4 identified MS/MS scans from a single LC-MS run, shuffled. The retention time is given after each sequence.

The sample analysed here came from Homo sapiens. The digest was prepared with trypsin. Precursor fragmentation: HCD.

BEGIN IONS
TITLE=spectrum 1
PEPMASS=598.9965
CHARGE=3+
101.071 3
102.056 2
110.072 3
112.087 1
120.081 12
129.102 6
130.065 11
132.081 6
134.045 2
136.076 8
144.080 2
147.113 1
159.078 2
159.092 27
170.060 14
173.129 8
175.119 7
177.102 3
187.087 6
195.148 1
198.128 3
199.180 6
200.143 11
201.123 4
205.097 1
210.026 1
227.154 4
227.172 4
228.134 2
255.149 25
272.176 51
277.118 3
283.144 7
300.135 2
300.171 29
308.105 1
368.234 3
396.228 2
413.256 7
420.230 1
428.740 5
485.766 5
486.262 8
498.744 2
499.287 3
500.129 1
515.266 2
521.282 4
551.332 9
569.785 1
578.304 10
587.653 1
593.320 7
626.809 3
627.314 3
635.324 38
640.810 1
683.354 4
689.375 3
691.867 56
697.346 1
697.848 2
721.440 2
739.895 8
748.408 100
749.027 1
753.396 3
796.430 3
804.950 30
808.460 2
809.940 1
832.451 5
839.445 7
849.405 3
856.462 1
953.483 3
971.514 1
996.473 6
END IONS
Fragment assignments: [(175.119, "y1 +R"), (428.740, "y7++"), (485.766, "y8++ +N"), (521.282, "y9++ +A"), (578.304, "y10++ +N"), (635.324, "y11++ +N"), (691.867, "y12++ +L"), (748.408, "y13++ +L"), (804.950, "y14++ +L"), (300.171, "b2 +WL"), (413.256, "b3 +L"), (515.266, "y4-NH3"), (839.445, "y7-NH3"), (420.230, "y7-NH3++"), (953.483, "y8-NH3"), (569.785, "y10-NH3++"), (626.809, "y11-NH3++"), (683.354, "y12-NH3++"), (739.895, "y13-NH3++"), (796.430, "y14-NH3++"), (272.176, "a2"), (593.320, "parent-NH3+++"), (173.129, "internal LS-CO"), (201.123, "internal LS"), (228.134, "internal LN"), (112.087, "imm R-NH3"), (159.092, "imm W"), (627.314, "y11-NH3++ 13C")]
Suggested sequence: WLLLNNANPNLSNRR (confidence 99%)
Elution time: 41.3 minutes

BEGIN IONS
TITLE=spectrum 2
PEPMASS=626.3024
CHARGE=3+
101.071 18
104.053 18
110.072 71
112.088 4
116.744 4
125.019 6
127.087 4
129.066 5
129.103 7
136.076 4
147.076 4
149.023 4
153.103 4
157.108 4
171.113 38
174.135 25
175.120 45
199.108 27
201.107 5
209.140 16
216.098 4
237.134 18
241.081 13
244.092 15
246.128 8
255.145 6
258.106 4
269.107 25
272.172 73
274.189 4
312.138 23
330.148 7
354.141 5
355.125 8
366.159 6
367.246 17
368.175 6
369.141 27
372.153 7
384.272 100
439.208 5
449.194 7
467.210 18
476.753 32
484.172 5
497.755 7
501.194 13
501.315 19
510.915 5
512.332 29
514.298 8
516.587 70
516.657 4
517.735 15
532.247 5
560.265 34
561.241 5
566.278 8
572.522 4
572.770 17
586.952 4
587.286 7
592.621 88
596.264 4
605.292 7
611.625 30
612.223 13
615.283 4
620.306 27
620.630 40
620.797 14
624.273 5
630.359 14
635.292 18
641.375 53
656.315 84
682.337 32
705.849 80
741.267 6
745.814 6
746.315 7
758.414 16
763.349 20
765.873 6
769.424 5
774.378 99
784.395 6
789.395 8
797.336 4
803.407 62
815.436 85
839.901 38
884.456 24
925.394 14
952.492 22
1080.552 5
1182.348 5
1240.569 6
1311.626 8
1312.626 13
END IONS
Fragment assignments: [(175.120, "y1 +R"), (274.189, "y2 +V"), (501.315, "y4 +NI"), (630.359, "y5 +E"), (758.414, "y6 +Q"), (815.436, "y7 +G"), (952.492, "y8 +H"), (476.753, "y8++"), (1080.552, "y9 +Q"), (1240.569, "y10 +C(+57.02)"), (620.797, "y10++"), (1311.626, "y11 +A"), (656.315, "y11++"), (705.849, "y12++ +V"), (774.378, "y13++ +H"), (516.587, "y13+++"), (839.901, "y14++ +M"), (560.265, "y14+++"), (592.621, "y15+++ +P"), (199.108, "b2 +TP"), (330.148, "b3 +M"), (467.210, "b4 +H"), (566.278, "b5 +V"), (797.336, "b7 +AC(+57.02)"), (925.394, "b8 +Q"), (624.273, "b11++ +HGQ"), (745.814, "b13++ +EN"), (157.108, "y1-H2O"), (765.873, "y13-NH3++"), (312.138, "b3-H2O"), (449.194, "b4-H2O"), (171.113, "a2"), (620.306, "parent-H2O+++"), (620.630, "parent-NH3+++"), (209.140, "internal HV-CO"), (216.098, "internal EN-CO"), (237.134, "internal HV"), (244.092, "internal EN"), (269.107, "internal MH"), (354.141, "internal QEN-H2O"), (366.159, "internal PMH"), (368.175, "internal MHV"), (372.153, "internal QEN"), (101.071, "imm Q"), (104.053, "imm M"), (110.072, "imm H"), (112.088, "imm R-NH3"), (746.315, "b13++ 13C")]
Suggested sequence: TPMHVAC(+57.02)QHGQENIVR (confidence 99%)
Elution time: 24.2 minutes

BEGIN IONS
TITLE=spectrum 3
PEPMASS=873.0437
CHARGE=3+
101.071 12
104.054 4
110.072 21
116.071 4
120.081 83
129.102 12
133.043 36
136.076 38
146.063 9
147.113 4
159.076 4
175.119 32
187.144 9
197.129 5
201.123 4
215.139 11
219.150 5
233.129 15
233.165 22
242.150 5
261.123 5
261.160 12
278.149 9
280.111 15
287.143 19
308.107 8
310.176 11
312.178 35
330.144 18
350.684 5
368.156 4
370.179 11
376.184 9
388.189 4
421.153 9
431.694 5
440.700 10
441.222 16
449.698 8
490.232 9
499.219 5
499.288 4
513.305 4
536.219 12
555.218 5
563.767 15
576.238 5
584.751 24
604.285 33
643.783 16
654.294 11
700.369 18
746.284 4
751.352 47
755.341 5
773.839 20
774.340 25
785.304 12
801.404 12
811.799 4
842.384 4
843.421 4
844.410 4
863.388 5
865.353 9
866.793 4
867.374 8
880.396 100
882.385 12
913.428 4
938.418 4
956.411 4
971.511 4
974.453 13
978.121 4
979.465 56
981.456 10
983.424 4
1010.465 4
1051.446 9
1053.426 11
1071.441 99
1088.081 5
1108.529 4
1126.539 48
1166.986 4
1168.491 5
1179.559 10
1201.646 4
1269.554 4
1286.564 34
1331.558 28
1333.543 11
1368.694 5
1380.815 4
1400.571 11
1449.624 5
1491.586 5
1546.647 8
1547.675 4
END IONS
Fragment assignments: [(175.119, "y1 +R"), (312.178, "y2 +H"), (441.222, "y3 +E"), (604.285, "y4 +Y"), (751.352, "y5 +F"), (376.184, "y5++"), (880.396, "y6 +E"), (440.700, "y6++"), (979.465, "y7 +V"), (490.232, "y7++"), (1126.539, "y8 +F"), (563.767, "y8++"), (1286.564, "y9 +C(+57.02)"), (643.783, "y9++"), (1449.624, "y10 +Y"), (773.839, "y11++ +P"), (287.143, "b2 +(+42.01)-MI"), (388.189, "b3 +T"), (654.294, "b5 +EH"), (755.341, "b6 +T"), (842.384, "b7 +S"), (956.411, "b8 +N"), (1071.441, "b9 +D"), (536.219, "b9++"), (1168.491, "b10 +P"), (584.751, "b10++"), (1331.558, "b11 +Y"), (1491.586, "b12 +C(+57.02)"), (431.694, "y6-H2O++"), (1108.529, "y8-H2O"), (1269.554, "y9-NH3"), (370.179, "b3-H2O"), (499.219, "b4-H2O"), (938.418, "b8-H2O"), (1053.426, "b9-H2O"), (576.238, "b10-NH3++"), (146.063, "a1"), (867.374, "parent-NH3+++"), (187.144, "internal IT-CO"), (197.129, "internal IT-H2O"), (215.139, "internal IT"), (233.129, "internal PY-CO"), (261.123, "internal PY"), (280.111, "internal C(+57.02)F-CO"), (308.107, "internal C(+57.02)F"), (368.156, "internal TEH"), (421.153, "internal PYC(+57.02)"), (104.054, "imm M"), (110.072, "imm H"), (120.081, "imm F"), (133.043, "imm C(cam)"), (136.076, "imm Y"), (774.340, "y11++ 13C")]
Suggested sequence: (+42.01)-MITEHTSNDPYC(+57.02)FVEFYEHR (confidence 99%)
Elution time: 53.4 minutes

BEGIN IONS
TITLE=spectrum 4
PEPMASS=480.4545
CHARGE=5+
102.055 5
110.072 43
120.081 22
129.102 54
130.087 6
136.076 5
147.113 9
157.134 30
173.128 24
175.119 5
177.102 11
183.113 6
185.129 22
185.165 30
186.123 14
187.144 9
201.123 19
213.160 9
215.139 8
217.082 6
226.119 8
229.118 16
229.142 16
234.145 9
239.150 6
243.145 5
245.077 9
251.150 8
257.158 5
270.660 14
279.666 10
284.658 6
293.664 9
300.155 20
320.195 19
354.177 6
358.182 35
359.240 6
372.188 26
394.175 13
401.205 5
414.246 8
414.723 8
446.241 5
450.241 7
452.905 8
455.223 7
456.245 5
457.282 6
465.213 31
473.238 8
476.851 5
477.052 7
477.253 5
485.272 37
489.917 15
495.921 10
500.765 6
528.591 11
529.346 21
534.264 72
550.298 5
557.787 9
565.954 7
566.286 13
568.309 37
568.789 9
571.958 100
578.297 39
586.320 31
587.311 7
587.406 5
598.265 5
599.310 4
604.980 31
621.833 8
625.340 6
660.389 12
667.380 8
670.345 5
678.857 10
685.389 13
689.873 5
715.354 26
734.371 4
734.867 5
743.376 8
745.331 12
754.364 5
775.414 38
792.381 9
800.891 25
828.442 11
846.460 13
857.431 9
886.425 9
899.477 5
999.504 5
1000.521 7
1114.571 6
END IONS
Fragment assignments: [(147.113, "y1 +K"), (234.145, "y2 +S"), (394.175, "y3 +C(+57.02)"), (465.213, "y4 +A"), (578.297, "y5 +L"), (715.354, "y6 +H"), (358.182, "y6++"), (828.442, "y7 +L"), (414.723, "y7++"), (899.477, "y8 +A"), (450.241, "y8++"), (1000.521, "y9 +T"), (500.765, "y9++"), (1114.571, "y10 +N"), (557.787, "y10++"), (621.833, "y11++ +K"), (678.857, "y12++ +N"), (452.905, "y12+++"), (743.376, "y13++ +E"), (495.921, "y13+++"), (800.891, "y14++ +D"), (534.264, "y14+++"), (857.431, "y15++ +L"), (571.958, "y15+++"), (604.980, "y16+++ +V"), (186.123, "b2 +GK"), (257.158, "b3 +A"), (372.188, "b4 +D"), (485.272, "b5 +L"), (586.320, "b6 +T"), (293.664, "b6++"), (685.389, "b7 +V"), (129.102, "y1-H2O"), (130.087, "y1-NH3"), (670.345, "y12-NH3++"), (734.371, "y13-H2O++"), (734.867, "y13-NH3++"), (792.381, "y14-NH3++"), (239.150, "b3-H2O"), (120.081, "b3-H2O++"), (354.177, "b4-H2O"), (568.309, "b6-H2O"), (284.658, "b6-H2O++"), (667.380, "b7-H2O"), (476.851, "parent-H2O^5"), (477.052, "parent-NH3^5"), (157.134, "internal AL-CO"), (173.128, "internal TV-CO"), (183.113, "internal TV-H2O"), (185.129, "internal AL"), (185.165, "internal VL-CO"), (187.144, "internal LT-CO"), (201.123, "internal TV"), (213.160, "internal VL"), (215.139, "internal LT"), (217.082, "internal DE-CO"), (229.118, "internal DL"), (243.145, "internal NK"), (245.077, "internal DE"), (251.150, "internal LH"), (300.155, "internal ADL"), (401.205, "internal ADLT"), (102.055, "imm E"), (110.072, "imm H"), (477.253, "parent-NH3^5 13C")]
Suggested sequence: GKADLTVLDENKNTALHLAC(+57.02)SK (confidence 99%)
Elution time: 37.5 minutes